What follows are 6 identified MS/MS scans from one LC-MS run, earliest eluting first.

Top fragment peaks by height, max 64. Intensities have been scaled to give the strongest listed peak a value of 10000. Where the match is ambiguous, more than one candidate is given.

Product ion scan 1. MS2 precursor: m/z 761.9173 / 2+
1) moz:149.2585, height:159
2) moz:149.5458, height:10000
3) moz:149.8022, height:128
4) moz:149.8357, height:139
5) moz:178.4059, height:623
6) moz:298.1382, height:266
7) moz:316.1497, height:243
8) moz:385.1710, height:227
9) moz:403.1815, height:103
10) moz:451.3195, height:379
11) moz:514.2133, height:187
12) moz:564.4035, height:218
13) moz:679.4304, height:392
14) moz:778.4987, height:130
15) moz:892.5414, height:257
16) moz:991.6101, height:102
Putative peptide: [+42.0106]-SSVSEVNVDIK[+304.2071]
Reliability: 0.99
Molecular formula: C59[13C]7H112N14[15N]2O24
Organism: Homo sapiens
Precursor neutral mass: 1521.820 Da
Peak assignments: 298.1382 (b3-H2O), 316.1497 (b3), 385.1710 (b4-H2O), 403.1815 (b4), 451.3195 (y1), 514.2133 (b5-H2O), 564.4035 (y2), 679.4304 (y3), 778.4987 (y4), 892.5414 (y5), 991.6101 (y6)

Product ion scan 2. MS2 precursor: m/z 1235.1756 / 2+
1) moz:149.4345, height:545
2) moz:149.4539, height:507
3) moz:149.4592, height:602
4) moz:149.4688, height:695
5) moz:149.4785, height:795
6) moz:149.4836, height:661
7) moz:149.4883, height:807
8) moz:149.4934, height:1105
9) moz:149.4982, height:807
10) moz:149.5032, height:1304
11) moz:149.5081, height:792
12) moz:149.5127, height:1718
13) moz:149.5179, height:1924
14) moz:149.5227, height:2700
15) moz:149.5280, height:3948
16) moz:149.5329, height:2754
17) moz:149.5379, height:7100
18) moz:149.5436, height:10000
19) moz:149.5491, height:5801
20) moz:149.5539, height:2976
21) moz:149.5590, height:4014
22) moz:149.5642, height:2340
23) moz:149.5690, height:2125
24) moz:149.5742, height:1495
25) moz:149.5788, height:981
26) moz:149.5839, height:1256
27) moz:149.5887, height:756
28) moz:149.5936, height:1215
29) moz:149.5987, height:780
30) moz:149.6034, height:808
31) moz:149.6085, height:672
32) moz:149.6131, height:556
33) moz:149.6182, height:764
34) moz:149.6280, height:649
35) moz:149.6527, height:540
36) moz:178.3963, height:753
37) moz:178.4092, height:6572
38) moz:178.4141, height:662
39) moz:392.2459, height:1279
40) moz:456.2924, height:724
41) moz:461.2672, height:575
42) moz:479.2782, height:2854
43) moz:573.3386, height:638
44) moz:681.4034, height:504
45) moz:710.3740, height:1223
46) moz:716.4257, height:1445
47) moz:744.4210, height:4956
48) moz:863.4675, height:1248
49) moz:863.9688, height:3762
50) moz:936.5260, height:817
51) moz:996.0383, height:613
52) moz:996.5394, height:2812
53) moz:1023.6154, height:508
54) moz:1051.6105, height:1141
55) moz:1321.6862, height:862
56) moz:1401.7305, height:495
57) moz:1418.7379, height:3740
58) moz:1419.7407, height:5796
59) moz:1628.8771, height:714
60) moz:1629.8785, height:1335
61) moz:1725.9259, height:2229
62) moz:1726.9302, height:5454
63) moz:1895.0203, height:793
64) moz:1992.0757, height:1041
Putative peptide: [+304.2071]-SSPPAPPLPPGSGSPGTPQALPR
Reliability: 0.90
Molecular formula: C104[13C]7H178N28[15N]2O33
Organism: Homo sapiens
Precursor neutral mass: 2468.337 Da
Peak assignments: 392.2459 (b1), 456.2924 (y4), 461.2672 (b2-H2O), 479.2782 (b2), 681.4034 (y6), 716.4257 (a5), 744.4210 (b5), 863.4675 (y18²⁺), 936.5260 (y9), 996.0383 (y21²⁺), 1023.6154 (a8), 1051.6105 (b8), 1321.6862 (y14), 1418.7379 (y15), 1419.7407 (y15 13C), 1628.8771 (y17), 1629.8785 (y17 13C), 1725.9259 (y18)

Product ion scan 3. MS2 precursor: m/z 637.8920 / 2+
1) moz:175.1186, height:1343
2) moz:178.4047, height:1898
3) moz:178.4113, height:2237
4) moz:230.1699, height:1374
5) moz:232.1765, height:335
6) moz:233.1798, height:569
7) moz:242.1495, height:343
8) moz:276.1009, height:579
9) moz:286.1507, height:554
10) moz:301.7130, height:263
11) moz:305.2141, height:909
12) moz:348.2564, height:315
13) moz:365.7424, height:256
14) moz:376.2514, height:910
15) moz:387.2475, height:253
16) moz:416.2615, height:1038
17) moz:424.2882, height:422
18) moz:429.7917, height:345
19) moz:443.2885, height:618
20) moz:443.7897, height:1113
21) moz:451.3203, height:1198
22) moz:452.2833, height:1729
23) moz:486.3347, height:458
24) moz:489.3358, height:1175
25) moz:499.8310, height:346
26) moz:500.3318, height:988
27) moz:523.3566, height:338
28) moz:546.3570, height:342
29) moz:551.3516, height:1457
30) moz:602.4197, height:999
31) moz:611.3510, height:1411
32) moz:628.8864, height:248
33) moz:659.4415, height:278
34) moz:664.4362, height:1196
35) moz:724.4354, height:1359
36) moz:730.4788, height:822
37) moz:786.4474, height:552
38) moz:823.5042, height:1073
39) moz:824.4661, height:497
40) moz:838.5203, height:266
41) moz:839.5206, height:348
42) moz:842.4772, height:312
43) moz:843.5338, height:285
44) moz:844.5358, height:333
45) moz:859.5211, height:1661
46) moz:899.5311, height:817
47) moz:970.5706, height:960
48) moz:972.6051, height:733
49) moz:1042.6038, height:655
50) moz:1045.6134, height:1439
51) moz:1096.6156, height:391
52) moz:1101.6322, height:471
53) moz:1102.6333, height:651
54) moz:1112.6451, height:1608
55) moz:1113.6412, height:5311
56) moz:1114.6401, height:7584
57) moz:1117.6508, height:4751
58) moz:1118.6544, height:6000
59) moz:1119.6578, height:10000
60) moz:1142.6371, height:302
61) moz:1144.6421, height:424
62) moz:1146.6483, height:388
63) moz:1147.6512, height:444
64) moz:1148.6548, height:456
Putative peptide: [+304.2071]-ALLQELQR
Reliability: 0.90
Molecular formula: C50[13C]7H100N14[15N]2O16
Organism: Homo sapiens
Precursor neutral mass: 1273.769 Da
Peak assignments: 175.1186 (y1), 286.1507 (y2-NH3), 305.2141 (cleaved tag), 348.2564 (a1), 376.2514 (b1), 416.2615 (y3), 489.3358 (b2), 602.4197 (b3), 628.8864 (prec-H2O²⁺), 730.4788 (b4), 786.4474 (y6), 859.5211 (b5), 899.5311 (y7), 972.6051 (b6)

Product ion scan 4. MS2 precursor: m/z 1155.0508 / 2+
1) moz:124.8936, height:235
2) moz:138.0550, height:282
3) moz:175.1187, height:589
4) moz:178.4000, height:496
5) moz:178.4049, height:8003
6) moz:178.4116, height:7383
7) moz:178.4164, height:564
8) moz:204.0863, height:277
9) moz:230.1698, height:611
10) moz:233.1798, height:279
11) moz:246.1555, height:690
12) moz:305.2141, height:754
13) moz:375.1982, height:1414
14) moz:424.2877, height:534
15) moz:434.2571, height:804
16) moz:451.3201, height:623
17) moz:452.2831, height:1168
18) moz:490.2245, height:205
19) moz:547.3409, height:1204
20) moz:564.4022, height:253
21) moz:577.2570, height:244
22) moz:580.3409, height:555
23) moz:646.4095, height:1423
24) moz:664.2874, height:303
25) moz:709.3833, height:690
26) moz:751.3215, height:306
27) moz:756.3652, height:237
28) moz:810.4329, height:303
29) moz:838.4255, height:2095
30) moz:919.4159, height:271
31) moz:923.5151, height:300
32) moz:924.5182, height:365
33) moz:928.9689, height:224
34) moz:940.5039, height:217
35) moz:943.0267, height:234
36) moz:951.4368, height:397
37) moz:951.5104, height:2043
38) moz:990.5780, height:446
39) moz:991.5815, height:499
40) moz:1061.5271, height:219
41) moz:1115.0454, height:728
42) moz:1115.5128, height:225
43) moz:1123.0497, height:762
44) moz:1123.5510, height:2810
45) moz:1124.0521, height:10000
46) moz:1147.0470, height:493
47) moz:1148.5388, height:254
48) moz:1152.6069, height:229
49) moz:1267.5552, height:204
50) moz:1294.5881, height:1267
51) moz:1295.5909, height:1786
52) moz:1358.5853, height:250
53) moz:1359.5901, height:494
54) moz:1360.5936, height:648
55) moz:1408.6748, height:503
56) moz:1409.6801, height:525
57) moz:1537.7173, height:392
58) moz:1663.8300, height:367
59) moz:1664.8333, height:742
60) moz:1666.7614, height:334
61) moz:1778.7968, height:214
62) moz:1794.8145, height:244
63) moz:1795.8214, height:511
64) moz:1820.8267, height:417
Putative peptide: [+304.2071]-FQEELPM[+15.9949]YSLSSSDEAR
Reliability: 0.99
Molecular formula: C93[13C]7H154N22[15N]2O36S
Organism: Homo sapiens
Precursor neutral mass: 2308.087 Da
Peak assignments: 175.1187 (y1), 246.1555 (y2), 305.2141 (cleaved tag), 375.1982 (y3), 424.2877 (a1), 452.2831 (b1), 490.2245 (y4), 577.2570 (y5), 580.3409 (b2), 664.2874 (y6), 709.3833 (b3), 751.3215 (y7), 810.4329 (a4), 838.4255 (b4), 923.5151 (a5), 951.4368 (y9), 951.5104 (b5), 1123.0497 (prec-CH4SO²⁺), 1294.5881 (y12-CH4SO), 1295.5909 (y12-CH4SO 13C), 1358.5853 (y12)

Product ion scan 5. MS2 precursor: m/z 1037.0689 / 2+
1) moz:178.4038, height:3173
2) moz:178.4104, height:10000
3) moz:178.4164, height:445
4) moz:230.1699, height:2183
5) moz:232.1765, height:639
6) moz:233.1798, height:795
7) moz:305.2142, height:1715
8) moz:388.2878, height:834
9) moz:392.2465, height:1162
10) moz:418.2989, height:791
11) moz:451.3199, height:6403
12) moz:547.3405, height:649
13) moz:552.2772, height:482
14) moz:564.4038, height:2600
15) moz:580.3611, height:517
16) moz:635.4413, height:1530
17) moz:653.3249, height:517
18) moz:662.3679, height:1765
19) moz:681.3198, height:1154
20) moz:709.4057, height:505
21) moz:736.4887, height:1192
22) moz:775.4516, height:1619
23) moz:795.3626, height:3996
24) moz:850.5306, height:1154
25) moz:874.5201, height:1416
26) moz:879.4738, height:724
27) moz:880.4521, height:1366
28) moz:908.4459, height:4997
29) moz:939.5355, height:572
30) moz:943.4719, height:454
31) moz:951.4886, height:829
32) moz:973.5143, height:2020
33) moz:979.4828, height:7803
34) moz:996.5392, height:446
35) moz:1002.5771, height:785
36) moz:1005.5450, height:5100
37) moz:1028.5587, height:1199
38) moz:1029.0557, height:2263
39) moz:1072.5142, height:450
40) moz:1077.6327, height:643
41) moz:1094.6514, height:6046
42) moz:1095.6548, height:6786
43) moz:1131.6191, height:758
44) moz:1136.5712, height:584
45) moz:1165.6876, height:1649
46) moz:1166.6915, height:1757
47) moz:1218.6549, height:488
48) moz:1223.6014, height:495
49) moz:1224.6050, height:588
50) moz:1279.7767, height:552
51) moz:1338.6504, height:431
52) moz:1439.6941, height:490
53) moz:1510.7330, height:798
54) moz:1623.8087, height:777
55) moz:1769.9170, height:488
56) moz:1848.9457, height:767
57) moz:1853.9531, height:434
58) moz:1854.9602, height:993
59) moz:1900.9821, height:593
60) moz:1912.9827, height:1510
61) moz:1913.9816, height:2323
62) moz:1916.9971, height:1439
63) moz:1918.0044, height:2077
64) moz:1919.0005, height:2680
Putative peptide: [+304.2071]-SC[+57.0215]ENLAPFNTALK[+304.2071]
Reliability: 0.99
Molecular formula: C79[13C]14H151N19[15N]4O27S
Organism: Homo sapiens
Precursor neutral mass: 2072.123 Da
Peak assignments: 305.2142 (cleaved tag), 392.2465 (b1), 451.3199 (y1), 552.2772 (b2), 564.4038 (y2), 635.4413 (y3), 653.3249 (a3), 681.3198 (b3), 736.4887 (y4), 795.3626 (b4), 850.5306 (y5), 880.4521 (a5), 908.4459 (b5), 951.4886 (a6), 979.4828 (b6), 1028.5587 (prec-NH3²⁺), 1029.0557 (prec-NH3²⁺ 13C), 1077.6327 (y7-NH3), 1094.6514 (y7), 1095.6548 (y7 13C), 1165.6876 (y8), 1166.6915 (y8 13C), 1223.6014 (b8), 1224.6050 (b8 13C)

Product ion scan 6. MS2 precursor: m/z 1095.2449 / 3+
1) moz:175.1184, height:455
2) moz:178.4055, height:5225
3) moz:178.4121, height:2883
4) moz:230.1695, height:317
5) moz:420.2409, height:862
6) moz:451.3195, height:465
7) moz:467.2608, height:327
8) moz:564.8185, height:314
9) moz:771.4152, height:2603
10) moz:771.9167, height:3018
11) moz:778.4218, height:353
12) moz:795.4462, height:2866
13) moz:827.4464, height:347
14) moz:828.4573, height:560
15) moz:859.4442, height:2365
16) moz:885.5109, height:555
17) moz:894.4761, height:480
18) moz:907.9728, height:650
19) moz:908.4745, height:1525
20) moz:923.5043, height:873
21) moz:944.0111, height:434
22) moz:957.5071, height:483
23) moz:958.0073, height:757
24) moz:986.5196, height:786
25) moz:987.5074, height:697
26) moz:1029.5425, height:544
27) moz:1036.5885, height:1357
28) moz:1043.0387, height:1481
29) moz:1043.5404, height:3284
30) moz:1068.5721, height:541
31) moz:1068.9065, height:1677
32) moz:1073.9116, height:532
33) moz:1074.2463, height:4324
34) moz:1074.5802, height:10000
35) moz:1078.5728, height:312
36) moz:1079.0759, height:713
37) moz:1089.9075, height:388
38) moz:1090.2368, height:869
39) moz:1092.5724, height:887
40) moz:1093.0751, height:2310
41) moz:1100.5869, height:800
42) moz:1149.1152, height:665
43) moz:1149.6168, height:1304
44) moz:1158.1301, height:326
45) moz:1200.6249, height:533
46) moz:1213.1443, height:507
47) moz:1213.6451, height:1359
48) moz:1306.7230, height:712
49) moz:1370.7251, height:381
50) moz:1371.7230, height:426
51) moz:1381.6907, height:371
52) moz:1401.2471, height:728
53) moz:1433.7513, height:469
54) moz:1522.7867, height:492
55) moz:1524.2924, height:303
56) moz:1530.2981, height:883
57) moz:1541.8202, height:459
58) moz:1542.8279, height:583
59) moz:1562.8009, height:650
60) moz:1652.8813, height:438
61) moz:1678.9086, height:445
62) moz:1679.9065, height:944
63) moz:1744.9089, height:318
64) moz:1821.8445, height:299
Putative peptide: [+304.2071]-DVNLRPEQLGDIC[+57.0215]VGNVLQPGAGAIM[+15.9949]AR
Reliability: 0.90
Molecular formula: C133[13C]7H236N40[15N]2O44S2
Organism: Homo sapiens
Precursor neutral mass: 3282.713 Da
Peak assignments: 175.1184 (y1), 420.2409 (b1), 564.8185 (b7²⁺), 771.4152 (b11²⁺), 771.9167 (b11²⁺ 13C), 795.4462 (y9-CH4SO), 859.4442 (y9), 885.5109 (b5-NH3), 907.9728 (b13²⁺), 923.5043 (y10-CH4SO), 957.5071 (b14²⁺), 958.0073 (b14²⁺ 13C), 987.5074 (y10), 1036.5885 (y11-CH4SO), 1043.0387 (b16²⁺), 1043.5404 (b16²⁺ 13C), 1073.9116 (prec-CH4SO³⁺), 1092.5724 (b17²⁺), 1100.5869 (y11), 1149.1152 (b18²⁺), 1149.6168 (b18²⁺ 13C), 1213.1443 (b19²⁺), 1213.6451 (b19²⁺ 13C), 1306.7230 (y14-CH4SO), 1370.7251 (y14), 1371.7230 (y14 13C), 1541.8202 (b11), 1542.8279 (b11 13C), 1678.9086 (y17-CH4SO)

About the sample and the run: The sample is from Homo sapiens. Sample conditions: strain: HCT116; material: cell lysate; extract: soluble fraction after 48-58 °C heat gradient; multiplexed treatments: water control, O-acetyl-ADP-ribose, ADP-ribose, nicotinamide, NAD, AMP (1 mM each). Peptides were produced with trypsin as the protease. The spectra come from Orbitrap Fusion Lumos, and fragmentation was by HCD.